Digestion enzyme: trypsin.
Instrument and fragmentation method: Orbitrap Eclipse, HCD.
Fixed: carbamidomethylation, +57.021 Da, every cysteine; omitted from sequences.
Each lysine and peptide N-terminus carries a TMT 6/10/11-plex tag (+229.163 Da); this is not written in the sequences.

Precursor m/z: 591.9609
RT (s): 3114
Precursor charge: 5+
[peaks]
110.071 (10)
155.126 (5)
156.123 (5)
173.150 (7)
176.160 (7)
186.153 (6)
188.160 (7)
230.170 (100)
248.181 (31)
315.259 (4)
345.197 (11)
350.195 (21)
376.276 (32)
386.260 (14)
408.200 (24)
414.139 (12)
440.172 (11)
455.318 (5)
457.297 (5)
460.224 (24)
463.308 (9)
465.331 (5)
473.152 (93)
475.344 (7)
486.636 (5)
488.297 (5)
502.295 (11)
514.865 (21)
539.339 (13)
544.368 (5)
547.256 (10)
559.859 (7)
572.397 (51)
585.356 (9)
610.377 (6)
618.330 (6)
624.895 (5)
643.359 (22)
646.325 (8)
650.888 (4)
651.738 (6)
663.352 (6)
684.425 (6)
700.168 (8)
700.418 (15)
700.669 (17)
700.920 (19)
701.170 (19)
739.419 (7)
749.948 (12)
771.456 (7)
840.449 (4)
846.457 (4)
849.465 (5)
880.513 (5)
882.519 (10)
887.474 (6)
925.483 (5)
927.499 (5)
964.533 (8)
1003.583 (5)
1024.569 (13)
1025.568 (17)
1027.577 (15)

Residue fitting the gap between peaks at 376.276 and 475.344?
The residue mass of valine (V) is 99.068, which matches the gap of 99.068.

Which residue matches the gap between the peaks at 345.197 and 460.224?
The gap equals 115.027 and corresponds to aspartate (D), which has a residue mass of 115.027.

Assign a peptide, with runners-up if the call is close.
DDSVKPKPEEDVKPVK
Confidence: 99%

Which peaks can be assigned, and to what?
* 230.170 = tag ion
* 345.197 = b1
* 376.276 = y1
* 460.224 = b2
* 465.331 = y4++
* 475.344 = y2
* 486.636 = b7+++
* 502.295 = b5++
* 514.865 = y5++
* 544.368 = int SVK
* 547.256 = b3
* 572.397 = y3
* 618.330 = a4
* 643.359 = b11+++
* 646.325 = b4
* 651.738 = y11+++
* 749.948 = y9++
* 925.483 = int PKPEED
* 927.499 = int PEEDVK
* 964.533 = b11++
* 1003.583 = b5
Looks chimeric with: NIQVSHQEFSK, 3+, precursor 592.33. Ions: b2 457.297, y2 463.308, b3 585.356, y3 610.377, b4 684.425, y4 739.419, b5 771.456